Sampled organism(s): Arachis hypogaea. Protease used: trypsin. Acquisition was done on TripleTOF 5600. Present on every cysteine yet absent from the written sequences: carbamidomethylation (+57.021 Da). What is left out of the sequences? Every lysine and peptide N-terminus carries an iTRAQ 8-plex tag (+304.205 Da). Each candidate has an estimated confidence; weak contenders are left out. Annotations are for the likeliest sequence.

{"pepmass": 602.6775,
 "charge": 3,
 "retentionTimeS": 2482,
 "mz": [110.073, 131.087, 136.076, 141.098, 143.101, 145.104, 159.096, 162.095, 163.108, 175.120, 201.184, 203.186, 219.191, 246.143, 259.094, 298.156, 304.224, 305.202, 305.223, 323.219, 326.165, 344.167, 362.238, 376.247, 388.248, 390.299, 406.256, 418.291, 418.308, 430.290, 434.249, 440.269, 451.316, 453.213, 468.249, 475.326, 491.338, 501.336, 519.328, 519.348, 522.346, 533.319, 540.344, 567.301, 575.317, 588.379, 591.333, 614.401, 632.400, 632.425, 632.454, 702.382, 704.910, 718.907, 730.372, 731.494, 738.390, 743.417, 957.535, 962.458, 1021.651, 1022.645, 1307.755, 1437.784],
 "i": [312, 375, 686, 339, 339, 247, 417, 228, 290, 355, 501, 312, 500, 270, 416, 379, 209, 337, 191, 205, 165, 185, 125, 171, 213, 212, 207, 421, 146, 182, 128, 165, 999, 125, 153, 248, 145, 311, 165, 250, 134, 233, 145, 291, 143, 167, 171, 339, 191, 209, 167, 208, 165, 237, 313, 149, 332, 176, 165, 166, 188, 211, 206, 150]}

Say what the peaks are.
{"y1": 175.12, "y5": 575.32, "y6": 738.39, "y8": 962.46, "b1": 406.26, "b2": 519.35, "b3": 632.43, "b4": 731.49, "b2-H2O": 501.34, "immonium H": 110.07, "immonium Y": 136.08}

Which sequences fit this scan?
TLIVLSHYLETGR
Chance of being right: 0.99
Alternatives: none close

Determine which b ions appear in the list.
b1, b2, b3 and b4.